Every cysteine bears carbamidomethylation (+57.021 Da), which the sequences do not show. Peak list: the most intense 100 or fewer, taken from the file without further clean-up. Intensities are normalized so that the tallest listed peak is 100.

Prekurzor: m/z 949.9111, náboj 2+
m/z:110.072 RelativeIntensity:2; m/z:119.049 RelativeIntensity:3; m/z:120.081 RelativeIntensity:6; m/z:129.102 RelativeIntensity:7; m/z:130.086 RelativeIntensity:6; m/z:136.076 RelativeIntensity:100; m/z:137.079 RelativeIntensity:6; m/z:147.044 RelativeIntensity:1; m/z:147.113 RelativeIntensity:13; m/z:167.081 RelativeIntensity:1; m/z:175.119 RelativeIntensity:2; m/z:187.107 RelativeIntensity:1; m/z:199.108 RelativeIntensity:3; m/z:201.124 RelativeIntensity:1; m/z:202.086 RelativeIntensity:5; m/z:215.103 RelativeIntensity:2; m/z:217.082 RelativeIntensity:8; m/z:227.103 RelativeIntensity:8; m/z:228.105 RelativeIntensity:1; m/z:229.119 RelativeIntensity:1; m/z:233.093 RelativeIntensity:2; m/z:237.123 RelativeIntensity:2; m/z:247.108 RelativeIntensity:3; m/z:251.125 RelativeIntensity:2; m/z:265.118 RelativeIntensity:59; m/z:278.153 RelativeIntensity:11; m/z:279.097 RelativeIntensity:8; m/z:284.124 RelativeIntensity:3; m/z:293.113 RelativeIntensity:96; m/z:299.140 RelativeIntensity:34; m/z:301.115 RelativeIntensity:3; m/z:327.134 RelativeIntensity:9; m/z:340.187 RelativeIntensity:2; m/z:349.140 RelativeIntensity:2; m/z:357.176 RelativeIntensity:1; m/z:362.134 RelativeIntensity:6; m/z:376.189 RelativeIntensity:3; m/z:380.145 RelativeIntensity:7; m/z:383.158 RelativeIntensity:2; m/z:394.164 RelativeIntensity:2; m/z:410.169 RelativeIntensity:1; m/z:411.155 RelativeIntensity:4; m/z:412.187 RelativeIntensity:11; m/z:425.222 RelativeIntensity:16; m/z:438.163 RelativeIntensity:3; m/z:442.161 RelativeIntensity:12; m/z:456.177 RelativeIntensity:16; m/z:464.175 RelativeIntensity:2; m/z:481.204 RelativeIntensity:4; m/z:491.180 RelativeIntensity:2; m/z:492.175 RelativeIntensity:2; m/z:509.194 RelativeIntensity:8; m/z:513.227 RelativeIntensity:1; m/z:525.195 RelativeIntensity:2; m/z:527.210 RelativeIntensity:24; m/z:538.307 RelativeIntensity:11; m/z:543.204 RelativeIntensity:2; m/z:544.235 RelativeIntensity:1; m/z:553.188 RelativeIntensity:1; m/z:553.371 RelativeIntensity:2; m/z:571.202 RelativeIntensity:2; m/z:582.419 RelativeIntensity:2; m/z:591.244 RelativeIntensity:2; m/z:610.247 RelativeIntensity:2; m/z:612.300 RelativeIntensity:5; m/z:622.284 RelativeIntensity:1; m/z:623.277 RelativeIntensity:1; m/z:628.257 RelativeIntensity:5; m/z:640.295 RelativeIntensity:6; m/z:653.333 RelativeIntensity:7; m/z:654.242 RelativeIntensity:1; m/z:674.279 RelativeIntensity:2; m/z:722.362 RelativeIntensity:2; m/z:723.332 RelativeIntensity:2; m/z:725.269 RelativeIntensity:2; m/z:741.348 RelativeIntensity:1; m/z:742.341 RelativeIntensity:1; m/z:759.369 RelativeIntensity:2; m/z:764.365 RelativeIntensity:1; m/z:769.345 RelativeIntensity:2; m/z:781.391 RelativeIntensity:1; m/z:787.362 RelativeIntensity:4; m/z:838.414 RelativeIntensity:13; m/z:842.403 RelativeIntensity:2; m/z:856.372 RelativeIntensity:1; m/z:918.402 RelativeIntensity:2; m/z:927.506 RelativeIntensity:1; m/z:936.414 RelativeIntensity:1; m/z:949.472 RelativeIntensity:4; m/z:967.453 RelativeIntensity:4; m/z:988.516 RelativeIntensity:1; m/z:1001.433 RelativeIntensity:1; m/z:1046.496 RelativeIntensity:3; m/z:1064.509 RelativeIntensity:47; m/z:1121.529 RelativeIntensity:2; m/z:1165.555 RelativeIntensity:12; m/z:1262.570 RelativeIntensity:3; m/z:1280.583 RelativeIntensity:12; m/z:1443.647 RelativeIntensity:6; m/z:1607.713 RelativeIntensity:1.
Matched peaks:
120.081 immonium F
129.102 y1-H2O
130.086 y1-NH3
136.076 immonium Y
137.079 immonium Y isotope
147.113 y1
199.108 internal TP
201.124 internal DI-CO
217.082 internal DT
227.103 internal PE
228.105 internal PE isotope
229.119 internal DI
265.118 a2
278.153 y2
279.097 internal YD
284.124 internal PEG
293.113 b2
299.140 internal YY-CO
301.115 internal GQD
327.134 internal YY
357.176 internal QDI
362.134 internal YDT-H2O
376.189 internal DIF
380.145 internal YDT
425.222 y3
438.163 b3-H2O
442.161 internal YYD
456.177 b3
527.210 internal PEGQD
538.307 y4
571.202 internal EYYD
640.295 internal PEGQDI
653.333 y5
764.365 y6-NH3
781.391 y6
838.414 y7
967.453 y8
1046.496 y9-H2O
1064.509 y9
1165.555 y10
1262.570 y11-H2O
1280.583 y11
1443.647 y12
Possible sequences: {"YEYYDTPEGQDIFMK": "99%"}
Molecular formula: C87H119N17O29S; Monoisotopic mass: 1897.8080 Da; Intensity explained: 82%; Cleavages seen: 13 of 14; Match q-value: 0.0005; From protein: NADH dehydrogenase [ubiquinone] 1 alpha subcomplex subunit 11 (LOC118265937, A0A2H1WS21); Taxon: Spodoptera frugiperda; Measured neutral mass: 1897.808 Da

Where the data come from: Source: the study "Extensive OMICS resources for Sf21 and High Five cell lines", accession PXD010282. Organisms in this study: Spodoptera frugiperda and Trichoplusia ni. Conditions of this sample: strain: Sf21; material: cells; extract: tryptic peptides, high pH reversed-phase prefractionated; method: MaxQuant Andromeda peak list, HCD FTMS. The enzyme used for digestion was trypsin. Charge deconvolution was applied to those fragments whose charge was readable.